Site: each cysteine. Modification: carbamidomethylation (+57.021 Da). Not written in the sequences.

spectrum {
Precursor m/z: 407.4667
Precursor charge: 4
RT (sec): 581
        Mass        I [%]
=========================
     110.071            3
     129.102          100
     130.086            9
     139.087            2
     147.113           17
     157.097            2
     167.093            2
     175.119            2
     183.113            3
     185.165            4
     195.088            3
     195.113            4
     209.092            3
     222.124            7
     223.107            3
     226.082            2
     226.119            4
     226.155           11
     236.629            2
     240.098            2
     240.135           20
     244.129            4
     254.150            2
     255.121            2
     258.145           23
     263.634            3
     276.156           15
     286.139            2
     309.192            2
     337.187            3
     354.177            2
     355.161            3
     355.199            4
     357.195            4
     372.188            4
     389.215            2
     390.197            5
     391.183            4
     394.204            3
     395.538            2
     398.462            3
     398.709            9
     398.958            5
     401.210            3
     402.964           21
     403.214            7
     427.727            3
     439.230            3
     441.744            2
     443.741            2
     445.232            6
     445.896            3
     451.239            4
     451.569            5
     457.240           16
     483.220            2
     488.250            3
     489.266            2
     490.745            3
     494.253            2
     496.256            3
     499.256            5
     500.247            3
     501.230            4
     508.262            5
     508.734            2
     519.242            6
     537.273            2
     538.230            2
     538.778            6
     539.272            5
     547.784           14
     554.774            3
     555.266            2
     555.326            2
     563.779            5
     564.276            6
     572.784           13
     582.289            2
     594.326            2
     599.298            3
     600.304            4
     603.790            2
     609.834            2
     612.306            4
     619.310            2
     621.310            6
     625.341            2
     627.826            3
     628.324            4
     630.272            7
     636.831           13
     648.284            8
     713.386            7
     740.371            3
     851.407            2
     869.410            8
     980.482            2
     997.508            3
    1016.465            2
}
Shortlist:
* EKPKEERPNKDEK, probability 99%
Modifications: none
Theoretical neutral mass: 1625.8373 Da
Mass error: +0.2 ppm
Explained intensity: 55%
Bond coverage: 9 of 12
Protein: THO complex subunit 2 (THOC2, Q8NI27)
Residues: 1301-1313
Neutral mass: 1625.838 Da
Fragment assignments:
- 147.113: y1
- 276.156: y2
- 391.183: y3
- 244.129: y6³⁺
- 443.741: y7²⁺
- 508.262: y8²⁺
- 572.784: y9²⁺
- 636.831: y10²⁺
- 457.240: y11³⁺
- 258.145: b2
- 355.199: b3
- 451.239: b11³⁺
- 494.253: b12³⁺
- 129.102: y1-H2O
- 130.086: y1-NH3
- 997.508: y8-H2O
- 499.256: y8-H2O²⁺
- 563.779: y9-H2O²⁺
- 564.276: y9-NH3²⁺
- 627.826: y10-H2O²⁺
- 628.324: y10-NH3²⁺
- 240.135: b2-H2O
- 337.187: b3-H2O
- 594.326: b5-H2O
- 609.834: b10-H2O²⁺
- 402.964: prec-H2O⁴⁺
- 403.214: prec-NH3⁴⁺

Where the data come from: The specimen is from Homo sapiens. The sample: clinical group: histologically normal; time: adult; material: natural killer cells; extract: SDS-PAGE gel protein fractionation; method: gel fractionation, LTQ Orbitrap Elite; fraction: 10. The proteins were cleaved with trypsin. The spectra were recorded with HCD fragmentation.